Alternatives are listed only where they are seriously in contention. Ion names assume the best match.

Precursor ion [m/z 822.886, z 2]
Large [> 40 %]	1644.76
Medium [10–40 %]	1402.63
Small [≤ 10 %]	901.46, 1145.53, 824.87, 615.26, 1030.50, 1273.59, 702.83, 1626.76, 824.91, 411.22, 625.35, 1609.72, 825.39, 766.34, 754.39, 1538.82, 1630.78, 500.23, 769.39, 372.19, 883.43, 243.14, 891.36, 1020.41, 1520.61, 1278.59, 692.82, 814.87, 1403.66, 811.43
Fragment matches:
mz,ion
243.14,b(2)
411.22,y(3)
500.23,b(4)
615.26,b(5)
625.35,y(4)
692.82,y(10)-H2O^2
754.39,y(5)
766.34,y(11)^2
891.36,b(7)
901.46,y(6)
1020.41,b(8)
1030.50,y(7)
1145.53,y(8)
1273.59,y(9)
1402.63,y(10)
1644.76,precursor
Ranked matches: {"LEEQDEFEK[+86.0368]TYK": "probable, 90%"}
Mods: hydroxyisobutyrylation on K9 | Chemical formula: C73H109N15O28 | Calculated mass: 1643.7566 Da | Bonds covered: 9 of 11 | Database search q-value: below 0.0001 | Source protein: Phosphatidylinositol-3-phosphatase SAC1 (Sacm1l, Q9EP69) | Organism: Mus musculus | Measured neutral mass: 1643.757 Da

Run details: This sample is of Mus musculus origin. Sample conditions: material: kidney. The digest was prepared with trypsin. The spectra were recorded on timsTOF Pro. Charge deconvolution was applied to those fragments whose charge was readable.